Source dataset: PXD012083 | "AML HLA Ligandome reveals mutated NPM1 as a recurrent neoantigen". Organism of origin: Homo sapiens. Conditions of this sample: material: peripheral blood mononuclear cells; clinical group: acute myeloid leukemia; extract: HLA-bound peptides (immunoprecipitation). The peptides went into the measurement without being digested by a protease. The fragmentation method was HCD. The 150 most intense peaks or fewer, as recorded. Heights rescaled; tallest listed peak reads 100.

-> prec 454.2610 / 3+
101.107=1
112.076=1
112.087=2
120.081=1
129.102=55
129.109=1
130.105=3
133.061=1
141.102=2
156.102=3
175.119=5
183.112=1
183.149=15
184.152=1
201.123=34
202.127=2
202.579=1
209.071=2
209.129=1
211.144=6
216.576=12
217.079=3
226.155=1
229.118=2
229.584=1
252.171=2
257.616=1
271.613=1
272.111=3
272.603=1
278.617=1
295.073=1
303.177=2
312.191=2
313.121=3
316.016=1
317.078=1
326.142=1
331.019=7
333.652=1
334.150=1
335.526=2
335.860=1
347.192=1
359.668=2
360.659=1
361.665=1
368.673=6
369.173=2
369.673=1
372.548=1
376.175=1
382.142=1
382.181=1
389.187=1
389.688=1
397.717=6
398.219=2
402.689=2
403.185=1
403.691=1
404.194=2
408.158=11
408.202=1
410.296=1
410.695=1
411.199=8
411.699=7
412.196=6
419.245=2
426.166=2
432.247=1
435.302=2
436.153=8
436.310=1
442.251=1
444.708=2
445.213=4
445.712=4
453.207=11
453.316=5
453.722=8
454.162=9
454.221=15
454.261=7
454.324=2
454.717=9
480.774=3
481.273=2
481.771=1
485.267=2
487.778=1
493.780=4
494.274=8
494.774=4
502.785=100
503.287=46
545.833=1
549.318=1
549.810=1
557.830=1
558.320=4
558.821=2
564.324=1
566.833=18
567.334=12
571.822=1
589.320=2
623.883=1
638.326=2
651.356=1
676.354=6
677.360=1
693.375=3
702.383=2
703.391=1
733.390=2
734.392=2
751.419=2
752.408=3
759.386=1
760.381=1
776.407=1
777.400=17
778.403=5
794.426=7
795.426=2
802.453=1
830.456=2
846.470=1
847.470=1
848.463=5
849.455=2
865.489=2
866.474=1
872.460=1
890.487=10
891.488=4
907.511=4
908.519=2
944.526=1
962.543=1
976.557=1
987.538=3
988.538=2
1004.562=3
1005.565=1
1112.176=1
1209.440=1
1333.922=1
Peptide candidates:
* DIKPLTSFRQR (99%)
Molecular formula: C60H101N19O17 | Precursor error: -0.8 ppm | Intensity explained: 54% | Bonds covered: 7 of 10 | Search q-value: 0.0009 | Source protein: Delta(14)-sterol reductase LBR (LBR, Q14739) | Protein positions: 53-63 | Organism: Homo sapiens | Neutral mass: 1359.761 Da | Residues the ladder does not order: D1-I2, S7-R9
Interpreted peaks: 101.107 [immonium K], 112.087 [immonium R-NH3], 120.081 [immonium F], 175.119 [y1], 183.149 [int PL-CO], 184.152 [int PL-CO 13C], 201.123 [a2], 202.127 [a2 13C], 211.144 [int PL], 226.155 [int KP], 229.118 [b2], 303.177 [y2], 312.191 [int PLT], 335.526 [y8³⁺], 335.860 [y8³⁺ 13C], 347.192 [y5²⁺], 397.717 [y6²⁺], 398.219 [y6²⁺ 13C], 442.251 [y3-NH3], 454.261 [precursor³⁺], 493.780 [y8-H2O²⁺], 494.274 [y8-NH3²⁺], 494.774 [y8-NH3²⁺ 13C], 502.785 [y8²⁺], 503.287 [y8²⁺ 13C], 557.830 [y9-H2O²⁺], 558.320 [y9-NH3²⁺], 558.821 [y9-NH3²⁺ 13C], 566.833 [y9²⁺], 567.334 [y9²⁺ 13C], 589.320 [y4-NH3], 676.354 [y5-NH3], 677.360 [y5-NH3 13C], 693.375 [y5], 777.400 [y6-NH3], 778.403 [y6-NH3 13C], 794.426 [y6], 795.426 [y6 13C], 890.487 [y7-NH3], 891.488 [y7-NH3 13C], 907.511 [y7], 908.519 [y7 13C], 987.538 [y8-NH3], 988.538 [y8-NH3 13C], 1004.562 [y8], 1005.565 [y8 13C]